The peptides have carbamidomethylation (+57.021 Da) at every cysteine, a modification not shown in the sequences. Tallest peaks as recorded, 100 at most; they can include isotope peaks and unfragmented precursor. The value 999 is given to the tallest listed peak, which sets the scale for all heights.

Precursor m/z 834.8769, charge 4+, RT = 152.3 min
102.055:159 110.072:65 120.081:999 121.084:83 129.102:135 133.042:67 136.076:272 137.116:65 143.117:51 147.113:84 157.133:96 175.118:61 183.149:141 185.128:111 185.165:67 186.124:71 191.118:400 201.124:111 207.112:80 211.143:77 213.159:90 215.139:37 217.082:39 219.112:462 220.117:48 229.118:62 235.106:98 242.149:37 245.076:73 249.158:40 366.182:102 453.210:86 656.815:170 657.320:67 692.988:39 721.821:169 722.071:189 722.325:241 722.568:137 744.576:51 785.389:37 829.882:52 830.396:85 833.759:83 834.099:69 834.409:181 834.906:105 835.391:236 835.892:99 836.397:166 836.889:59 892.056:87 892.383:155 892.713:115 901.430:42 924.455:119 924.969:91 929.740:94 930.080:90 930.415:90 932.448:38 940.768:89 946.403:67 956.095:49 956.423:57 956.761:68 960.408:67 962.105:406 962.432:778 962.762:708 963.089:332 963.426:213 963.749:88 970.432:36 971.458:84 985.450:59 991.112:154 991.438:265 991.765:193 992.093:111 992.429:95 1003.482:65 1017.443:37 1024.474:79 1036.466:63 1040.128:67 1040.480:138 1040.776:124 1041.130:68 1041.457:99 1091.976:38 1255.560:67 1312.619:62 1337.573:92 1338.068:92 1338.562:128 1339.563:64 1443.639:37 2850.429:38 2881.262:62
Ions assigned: 147.113 [y1 +K], 1312.619 [y11], 656.815 [y11^2+], 785.389 [y13^2+ +KE], 971.458 [y16^2+ +DEQ], 1337.573 [y22^2+], 892.056 [y22^3+], 929.740 [y23^3+ +L], 962.105 [y24^3+ +P], 991.112 [y25^3+ +S], 1040.128 [y26^3+ +F], 219.112 [b2 +FA], 366.182 [b3 +F], 453.210 [b4 +S], 1255.560 [b21^2+], 129.102 [y1-18], 1091.976 [y18-17^2+], 191.118 [a2], 183.149 [int. PL-28], 201.124 [int. LS], 207.112 [int. FS-28], 211.143 [int. PL], 217.082 [int. SE], 235.106 [int. FS], 245.076 [int. ED], 102.055 [E immonium], 120.081 [F immonium], 121.084 [F immonium iso1], 220.117 [b2 iso1], 657.320 [y11^2+ iso1], 930.080 [y23^3+ iso1], 930.415 [y23^3+ iso2], 962.432 [y24^3+ iso1], 962.762 [y24^3+ iso2], 963.089 [y24^3+ iso3], 1338.068 [y22^2+ iso1], 1338.562 [y22^2+ iso2]
Ranked matches:
1) FAFSPLSEEEEEDEQKEPM[+15.9949]LKESFEGMK [good]
Mods: oxidation on M19
Mass error: +1.4 ppm
Intensity explained: 53%
Backbone bonds with an ion: 10 of 27
Measured neutral mass: 3335.478 Da
Residues the ladder does not order: F1-A2, S7-E12, D13-Q15, K16-E17, P18-K21, E22-M27

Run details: Taxonomy: Homo sapiens. Sample conditions: material: prostate tissue (FFPE radical prostatectomy); extract: whole cell protein extract, SAX fractionated; method: Super-SILAC spike-in reference, Q Exactive. Digestion enzyme: trypsin. Fragmentation mode: HCD.